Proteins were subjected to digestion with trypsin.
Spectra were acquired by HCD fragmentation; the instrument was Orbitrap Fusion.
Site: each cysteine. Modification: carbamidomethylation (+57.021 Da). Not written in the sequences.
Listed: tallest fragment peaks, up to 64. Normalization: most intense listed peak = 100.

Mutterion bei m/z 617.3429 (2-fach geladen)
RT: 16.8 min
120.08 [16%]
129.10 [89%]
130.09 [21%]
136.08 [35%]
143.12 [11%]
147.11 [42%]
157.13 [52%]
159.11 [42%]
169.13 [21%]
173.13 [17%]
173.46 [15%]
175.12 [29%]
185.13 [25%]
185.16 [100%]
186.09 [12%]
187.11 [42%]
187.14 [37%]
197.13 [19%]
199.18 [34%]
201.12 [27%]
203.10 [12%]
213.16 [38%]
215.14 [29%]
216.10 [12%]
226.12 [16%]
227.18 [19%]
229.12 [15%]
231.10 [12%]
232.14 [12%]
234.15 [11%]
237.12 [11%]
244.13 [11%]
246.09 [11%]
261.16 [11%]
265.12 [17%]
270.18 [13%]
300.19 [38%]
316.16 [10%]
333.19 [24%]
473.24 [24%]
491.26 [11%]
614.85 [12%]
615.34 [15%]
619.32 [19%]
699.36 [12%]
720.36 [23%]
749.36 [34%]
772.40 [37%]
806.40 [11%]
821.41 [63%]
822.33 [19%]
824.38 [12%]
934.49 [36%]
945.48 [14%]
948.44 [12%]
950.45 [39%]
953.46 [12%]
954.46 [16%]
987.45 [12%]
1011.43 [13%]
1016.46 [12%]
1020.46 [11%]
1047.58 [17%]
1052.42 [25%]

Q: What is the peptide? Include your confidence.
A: SVLLTTQSQTR [99%]

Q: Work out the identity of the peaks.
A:
* 159.11 = a2
* 175.12 = y1
* 187.11 = b2
* 300.19 = b3
* 473.24 = y4-18
* 491.26 = y4
* 619.32 = y5
* 720.36 = y6
* 821.41 = y7
* 934.49 = y8
* 1047.58 = y9

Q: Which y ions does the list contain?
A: y1, y4, y5, y6, y7, y8 and y9.